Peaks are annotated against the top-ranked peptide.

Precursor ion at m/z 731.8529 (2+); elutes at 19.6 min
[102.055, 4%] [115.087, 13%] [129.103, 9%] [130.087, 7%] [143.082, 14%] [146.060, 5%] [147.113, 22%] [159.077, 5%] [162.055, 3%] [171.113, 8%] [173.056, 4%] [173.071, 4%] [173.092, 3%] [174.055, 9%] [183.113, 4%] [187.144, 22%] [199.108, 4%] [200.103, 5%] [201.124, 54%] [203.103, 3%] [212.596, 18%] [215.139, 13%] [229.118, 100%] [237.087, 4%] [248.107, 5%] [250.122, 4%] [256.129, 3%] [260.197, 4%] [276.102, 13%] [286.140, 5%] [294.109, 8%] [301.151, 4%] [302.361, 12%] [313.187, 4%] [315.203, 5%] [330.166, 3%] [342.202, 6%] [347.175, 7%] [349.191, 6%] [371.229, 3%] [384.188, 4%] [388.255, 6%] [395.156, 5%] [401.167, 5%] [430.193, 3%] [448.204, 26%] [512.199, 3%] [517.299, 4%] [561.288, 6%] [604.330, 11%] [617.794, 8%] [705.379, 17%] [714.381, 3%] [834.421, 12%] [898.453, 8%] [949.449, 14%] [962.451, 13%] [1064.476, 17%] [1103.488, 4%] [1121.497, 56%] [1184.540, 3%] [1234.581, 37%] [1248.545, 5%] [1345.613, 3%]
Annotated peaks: 229.118 b2, 1121.497 y10, 201.124 a2, 1234.581 y11, 147.113 y1, 705.379 y6, 1064.476 y9, 949.449 y8, 834.421 y7, 604.330 y5, 129.103 y1-H2O, 171.113 int(LG), 617.794 y11^2, 130.087 y1-NH3, 388.255 y3, 342.202 b3, 286.140 int(LGD), 401.167 int(LGDD), 260.197 y2, 517.299 y4, 1103.488 y10-H2O, 173.056 int(GD), 102.055 E immonium, 371.229 y3-NH3, 1345.613 y12-H2O
Candidate peptides:
1. VELGDDETSEQIK (99%)
Elemental formula: C60H99N15O27 | Intensity explained: 60% | Bond coverage: 11 of 12 | Source protein: Chaperone protein HtpG (htpG, Q5ZVS1) | Protein positions: 488-500 | Species: Legionella pneumophila | Measured neutral mass: 1461.691 Da | Stretches of unproven order: V1-E2

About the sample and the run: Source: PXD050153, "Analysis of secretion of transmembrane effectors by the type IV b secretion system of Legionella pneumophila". The sample material stems from Legionella pneumophila. Digestion: trypsin. The instrument was Q Exactive, and the fragmentation method was HCD.